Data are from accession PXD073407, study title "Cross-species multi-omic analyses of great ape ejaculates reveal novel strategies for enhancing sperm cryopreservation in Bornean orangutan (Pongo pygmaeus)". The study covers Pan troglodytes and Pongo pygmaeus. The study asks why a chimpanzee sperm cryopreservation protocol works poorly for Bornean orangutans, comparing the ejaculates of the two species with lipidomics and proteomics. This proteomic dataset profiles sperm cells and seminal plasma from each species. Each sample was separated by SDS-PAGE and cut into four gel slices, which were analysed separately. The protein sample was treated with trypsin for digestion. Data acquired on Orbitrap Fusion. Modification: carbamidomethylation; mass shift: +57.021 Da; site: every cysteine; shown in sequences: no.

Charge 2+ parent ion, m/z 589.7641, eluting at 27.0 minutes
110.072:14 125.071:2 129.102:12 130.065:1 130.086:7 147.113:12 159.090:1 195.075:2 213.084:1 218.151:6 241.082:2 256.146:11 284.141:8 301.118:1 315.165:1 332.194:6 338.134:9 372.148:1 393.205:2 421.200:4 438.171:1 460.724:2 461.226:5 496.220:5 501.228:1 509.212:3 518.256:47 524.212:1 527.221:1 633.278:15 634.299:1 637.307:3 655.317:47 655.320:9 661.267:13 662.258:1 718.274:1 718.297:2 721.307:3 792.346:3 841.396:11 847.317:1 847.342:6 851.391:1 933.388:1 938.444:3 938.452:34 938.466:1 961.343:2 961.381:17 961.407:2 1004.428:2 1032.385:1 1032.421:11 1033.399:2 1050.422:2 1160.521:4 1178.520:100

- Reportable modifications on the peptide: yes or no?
  Yes, the peptide has cyclisation to pyroglutamate on the N-terminus.

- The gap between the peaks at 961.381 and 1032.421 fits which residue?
  The two peaks differ by 71.040; this matches alanine (A), residue mass 71.037.

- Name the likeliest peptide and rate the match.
  [Gln->pyro-Glu]-QEPWHGENAK
Assignment confidence: 0.99

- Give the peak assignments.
  147.113,y1
218.151,y2
332.194,y3
518.256,y5
655.317,y6
841.396,y7
421.200,y7 2+
938.444,y8
241.082,b2
338.134,b3
524.212,b4
661.267,b5
718.297,b6
847.342,b7
961.381,b8
1032.421,b9
129.102,y1-H2O
130.086,y1-NH3
315.165,y3-NH3
501.228,y5-NH3
637.307,y6-H2O
460.724,y8-H2O 2+
213.084,a2
496.220,a4
633.278,a5
933.388,a8
1004.428,a9
1178.520,precursor
256.146,int(PW-CO)
284.141,int(PW)
438.171,int(HGEN)
721.307,int(PWHGEN)
110.072,immonium H
159.090,immonium W

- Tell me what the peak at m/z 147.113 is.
  For m/z 147.113, the assignment is y1: the last residue (K), charge 1+.